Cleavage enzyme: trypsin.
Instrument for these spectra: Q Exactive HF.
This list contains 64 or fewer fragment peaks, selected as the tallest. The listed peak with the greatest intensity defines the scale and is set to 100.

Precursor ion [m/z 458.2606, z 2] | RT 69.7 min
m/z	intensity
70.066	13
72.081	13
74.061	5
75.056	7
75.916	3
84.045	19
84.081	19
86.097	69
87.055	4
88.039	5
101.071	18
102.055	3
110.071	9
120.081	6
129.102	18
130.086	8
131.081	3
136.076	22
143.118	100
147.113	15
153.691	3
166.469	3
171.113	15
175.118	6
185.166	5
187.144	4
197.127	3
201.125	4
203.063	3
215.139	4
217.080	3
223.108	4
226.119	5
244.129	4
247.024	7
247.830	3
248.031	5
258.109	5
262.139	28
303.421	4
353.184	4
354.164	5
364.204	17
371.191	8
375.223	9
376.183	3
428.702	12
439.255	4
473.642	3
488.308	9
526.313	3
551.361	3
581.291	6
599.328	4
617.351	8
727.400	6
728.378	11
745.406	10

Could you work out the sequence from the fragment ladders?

The precursor ion at m/z 458.2606 carries charge 2+, so its neutral mass is 914.507 Da.

y series from the C-terminal end, starting value H2O + H+ (19.018):
y1 147.113: +128.095 = K
y2 262.139: +115.026 = D
y3 375.223: +113.084 = L/I
y4 488.308: +113.085 = L/I
y5 617.351: +129.043 = E
y6 745.406: +128.055 = Q
MH+ exceeds the last y ion by 170.11, corresponding to a gap, perhaps A + V, or G + L/I

Reading, N- to C-terminus: [170.11]QELLDK (unresolved stretches are given as masses). Mass does not tell L from I, so L stands for either.

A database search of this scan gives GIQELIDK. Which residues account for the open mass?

- GI: calculated 170.106, observed 170.11
Peptide mass: 914.507 Da (calculated).

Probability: 99%
Fragment ions: 84.045 [immonium E-H2O], 84.081 [immonium K-NH3], 86.097 [immonium L/I], 88.039 [immonium D], 101.071 [immonium Q], 102.055 [immonium E], 129.102 [y1-H2O+], 130.086 [y1-NH3+], 143.118 [a2+], 147.113 [y1+], 171.113 [b2+], 244.129 [y2-H2O+], 258.109 [internal QE], 262.139 [y2+], 353.184 [internal IQE-H2O], 364.204 [y6-H2O++], 371.191 [internal IQE], 375.223 [y3+], 488.308 [y4+], 617.351 [y5+], 727.400 [y6-H2O+], 728.378 [y6-NH3+], 745.406 [y6+]